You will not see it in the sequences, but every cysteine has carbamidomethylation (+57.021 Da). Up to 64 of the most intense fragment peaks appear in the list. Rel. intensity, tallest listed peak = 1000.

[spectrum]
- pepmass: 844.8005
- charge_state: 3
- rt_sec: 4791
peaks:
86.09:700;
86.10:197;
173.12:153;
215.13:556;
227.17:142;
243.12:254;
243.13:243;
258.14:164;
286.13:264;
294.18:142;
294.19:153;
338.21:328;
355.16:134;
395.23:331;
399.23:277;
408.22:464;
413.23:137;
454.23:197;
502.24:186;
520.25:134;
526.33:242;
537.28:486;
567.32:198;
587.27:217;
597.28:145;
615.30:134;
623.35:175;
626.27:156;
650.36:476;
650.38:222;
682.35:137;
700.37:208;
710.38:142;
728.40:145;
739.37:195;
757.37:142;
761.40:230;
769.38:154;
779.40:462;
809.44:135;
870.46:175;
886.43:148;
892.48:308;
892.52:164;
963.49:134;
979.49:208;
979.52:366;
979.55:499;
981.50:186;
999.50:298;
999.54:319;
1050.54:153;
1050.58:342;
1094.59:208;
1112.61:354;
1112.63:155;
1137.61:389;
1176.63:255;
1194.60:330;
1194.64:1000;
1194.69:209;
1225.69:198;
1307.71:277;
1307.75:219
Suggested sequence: EILGIDSVDGLLIGSASLELENFK
Match probability: 0.99
Theoretical neutral mass: 2531.3371 Da; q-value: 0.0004; Source protein: Triosephosphate isomerase (tpiA, Q9ZMN8); Position in protein: 205-228; Observed mass: 2531.380 Da
Assigned peaks: y2 (294.18), y3 (408.22), y4 (537.28), y5 (650.36), y6 (779.40), y7 (892.48), y8 (979.52), y9 (1050.54), y10 (1137.61), y11 (1194.60), y12 (1307.71), b2 (243.13), b4 (413.23), b5 (526.33), b7 (728.40), b10 (999.50), b11 (1112.61), b12 (1225.69), y4-NH3 (520.25), y6-H2O (761.40), y11-H2O (1176.63), b3-H2O (338.21), b4-H2O (395.23), b6-H2O (623.35), b7-H2O (710.38), b8-H2O (809.44), b10-H2O (981.50), b11-H2O (1094.59), a2 (215.13), IGS internal (258.14), LGID internal (399.23)

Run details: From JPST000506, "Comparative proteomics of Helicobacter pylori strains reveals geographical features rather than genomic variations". Experimental condition: organism: Helicobacter pylori. The digest was prepared with trypsin.